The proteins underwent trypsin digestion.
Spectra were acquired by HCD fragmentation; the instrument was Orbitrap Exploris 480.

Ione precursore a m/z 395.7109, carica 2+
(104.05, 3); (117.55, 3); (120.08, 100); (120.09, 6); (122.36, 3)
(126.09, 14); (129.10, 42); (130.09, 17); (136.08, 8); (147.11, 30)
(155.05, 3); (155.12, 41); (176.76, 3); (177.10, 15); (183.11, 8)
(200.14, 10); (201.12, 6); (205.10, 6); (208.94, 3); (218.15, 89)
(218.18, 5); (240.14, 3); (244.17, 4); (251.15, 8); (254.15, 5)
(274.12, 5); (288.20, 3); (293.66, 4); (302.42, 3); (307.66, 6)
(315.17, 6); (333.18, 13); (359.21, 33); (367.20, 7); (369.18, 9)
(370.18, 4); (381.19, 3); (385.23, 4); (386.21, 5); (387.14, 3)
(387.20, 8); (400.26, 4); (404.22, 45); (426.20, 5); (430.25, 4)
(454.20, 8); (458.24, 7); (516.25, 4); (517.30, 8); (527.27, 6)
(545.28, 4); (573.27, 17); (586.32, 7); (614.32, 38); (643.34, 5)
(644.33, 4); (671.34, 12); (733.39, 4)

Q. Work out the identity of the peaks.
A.
147.11,y1 +K
218.15,y2 +A
333.18,y3 +D
404.22,y4 +A
201.12,b2 +SL
387.20,b3 +W
458.24,b4 +A
573.27,b5 +D
129.10,y1-H2O
130.09,y1-NH3
200.14,y2-H2O
315.17,y3-H2O
183.11,b2-H2O
359.21,a3
430.25,a4
545.28,a5

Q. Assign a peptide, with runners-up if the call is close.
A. SLWADAK
ID confidence: 99%
Also possible: none in contention

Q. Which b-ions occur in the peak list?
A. b2, b3, b4 and b5.

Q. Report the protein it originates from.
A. Adenine-specific DNA-methyltransferase (SAMN02745218_01024, A0A1M4XB33, Desulfofundulus australicus), residues 691 to 697.

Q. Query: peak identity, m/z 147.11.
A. Ion y1 is the peak at m/z 147.11: the last residue (K), charge 1+.

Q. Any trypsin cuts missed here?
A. Zero.